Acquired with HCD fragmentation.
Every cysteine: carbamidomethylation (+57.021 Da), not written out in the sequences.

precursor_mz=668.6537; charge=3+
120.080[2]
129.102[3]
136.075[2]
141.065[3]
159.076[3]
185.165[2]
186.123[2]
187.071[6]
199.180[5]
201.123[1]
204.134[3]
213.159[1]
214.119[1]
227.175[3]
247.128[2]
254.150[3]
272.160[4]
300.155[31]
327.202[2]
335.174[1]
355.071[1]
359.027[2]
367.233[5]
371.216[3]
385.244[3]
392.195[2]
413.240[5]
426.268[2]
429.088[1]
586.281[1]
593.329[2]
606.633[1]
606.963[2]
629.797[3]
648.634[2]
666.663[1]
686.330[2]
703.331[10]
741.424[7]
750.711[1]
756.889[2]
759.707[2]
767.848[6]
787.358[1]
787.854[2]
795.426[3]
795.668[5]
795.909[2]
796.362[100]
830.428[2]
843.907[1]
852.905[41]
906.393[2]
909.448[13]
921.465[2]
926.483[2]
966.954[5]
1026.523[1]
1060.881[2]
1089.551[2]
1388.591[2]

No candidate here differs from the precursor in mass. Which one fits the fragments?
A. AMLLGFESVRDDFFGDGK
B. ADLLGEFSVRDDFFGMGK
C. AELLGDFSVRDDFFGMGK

Option B. Matched b and y ion counts: 2 for A, 15 for B and 8 for C.

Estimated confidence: 0.99
Peak annotations: imm(F) at 120.080, y1-H2O at 129.102, a2 at 159.076, y2-H2O at 186.123, b2 at 187.071, int. LL-CO at 199.180, y2 at 204.134, int. LL at 227.175, a3 at 272.160, b3 at 300.155, y3 at 335.174, a4 at 385.244, y4 at 392.195, b4 at 413.240, y10^2+ at 586.281, y16^3+ at 606.633, y16^3+ M+1 at 606.963, y11^2+ at 629.797, y6 at 686.330, y12^2+ at 703.331, y13^2+ at 767.848, y14-H2O^2+ at 787.358, y14-NH3^2+ at 787.854, y14^2+ at 796.362, y15-H2O^2+ at 843.907, y15^2+ at 852.905, y16^2+ at 909.448, y17^2+ at 966.954